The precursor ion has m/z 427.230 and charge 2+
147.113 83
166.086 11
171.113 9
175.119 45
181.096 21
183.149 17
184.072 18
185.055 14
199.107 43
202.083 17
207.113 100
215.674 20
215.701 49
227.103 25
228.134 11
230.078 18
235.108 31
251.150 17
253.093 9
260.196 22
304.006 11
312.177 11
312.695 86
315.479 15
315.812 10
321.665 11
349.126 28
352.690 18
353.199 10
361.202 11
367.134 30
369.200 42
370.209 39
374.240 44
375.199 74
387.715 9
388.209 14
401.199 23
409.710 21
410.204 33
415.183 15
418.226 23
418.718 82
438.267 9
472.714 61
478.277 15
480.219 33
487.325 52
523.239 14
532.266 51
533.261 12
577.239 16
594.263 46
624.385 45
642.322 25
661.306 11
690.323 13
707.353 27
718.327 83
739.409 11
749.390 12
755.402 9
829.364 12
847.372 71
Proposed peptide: NDHINLK
Probability correct: 99%
Could also be: none in contention
Theoretical neutral mass: 852.4454 Da
Cleavages seen: 6 of 6
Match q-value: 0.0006
Peptide ends: one end was not made by the enzyme
Order taken from the database: none
Labelled peaks:
147.113 83 y1
166.086 11 ?
171.113 9 ?
175.119 45 ?
181.096 21 ?
183.149 17 ?
184.072 18 ?
185.055 14 ?
199.107 43 ?
202.083 17 a2
207.113 100 ?
215.674 20 ?
215.701 49 ?
227.103 25 ?
228.134 11 ?
230.078 18 b2
235.108 31 ?
251.150 17 ?
253.093 9 ?
260.196 22 y2
304.006 11 ?
312.177 11 ?
312.695 86 y5++
315.479 15 ?
315.812 10 ?
321.665 11 ?
349.126 28 b3-H2O
352.690 18 ?
353.199 10 ?
361.202 11 y6-H2O++
367.134 30 b3
369.200 42 ?
370.209 39 y6++
374.240 44 y3
375.199 74 ?
387.715 9 ?
388.209 14 ?
401.199 23 ?
409.710 21 ?
410.204 33 ?
415.183 15 ?
418.226 23 p-H2O++
418.718 82 p-NH3++
438.267 9 ?
472.714 61 ?
478.277 15 HINL internal
480.219 33 b4
487.325 52 y4
523.239 14 ?
532.266 51 ?
533.261 12 ?
577.239 16 b5-NH3
594.263 46 b5
624.385 45 y5
642.322 25 ?
661.306 11 ?
690.323 13 b6-NH3
707.353 27 b6
718.327 83 ?
739.409 11 y6
749.390 12 ?
755.402 9 ?
829.364 12 ?
847.372 71 ?

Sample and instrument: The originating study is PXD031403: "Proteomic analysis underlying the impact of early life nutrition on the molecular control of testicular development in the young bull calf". The origin of the sample is Bos taurus. Recorded for this sample: material: testes parenchyma. The digestion used trypsin. Spectra were acquired by HCD fragmentation; the instrument was Q Exactive.